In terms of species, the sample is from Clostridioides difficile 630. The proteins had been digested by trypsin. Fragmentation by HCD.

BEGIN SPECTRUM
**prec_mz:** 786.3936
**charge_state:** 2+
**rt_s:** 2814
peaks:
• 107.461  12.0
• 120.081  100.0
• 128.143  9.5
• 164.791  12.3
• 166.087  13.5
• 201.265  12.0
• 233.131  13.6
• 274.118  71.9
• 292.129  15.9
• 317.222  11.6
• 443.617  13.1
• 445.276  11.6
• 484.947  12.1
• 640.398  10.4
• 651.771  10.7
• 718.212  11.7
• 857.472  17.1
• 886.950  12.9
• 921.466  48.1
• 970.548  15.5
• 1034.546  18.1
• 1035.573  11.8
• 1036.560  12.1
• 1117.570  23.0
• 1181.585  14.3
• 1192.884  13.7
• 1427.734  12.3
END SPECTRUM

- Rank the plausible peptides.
  GSFVM(+15.99)IDTM(+15.99)IQGIK
Confidence in the match: 99%

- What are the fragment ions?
  immonium F (120.081), b3-H2O (274.118), b3 (292.129), y3 (317.222), y4 (445.276), y8-CH4SO (857.472), y8 (921.466), y9-CH4SO (970.548), y9 (1034.546), y10 (1181.585), y12 (1427.734)

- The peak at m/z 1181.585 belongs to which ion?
  What appears at m/z 1181.585 is y10, namely the last 10 residues (MIDTMIQGIK), charge 1+.

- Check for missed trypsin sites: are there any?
  No missed sites.

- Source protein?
  Membrane protein (CD630_34860, Q180Y3), residues 58 to 71.

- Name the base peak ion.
  At m/z 120.081: immonium F, corresponding to the immonium ion of phenylalanine.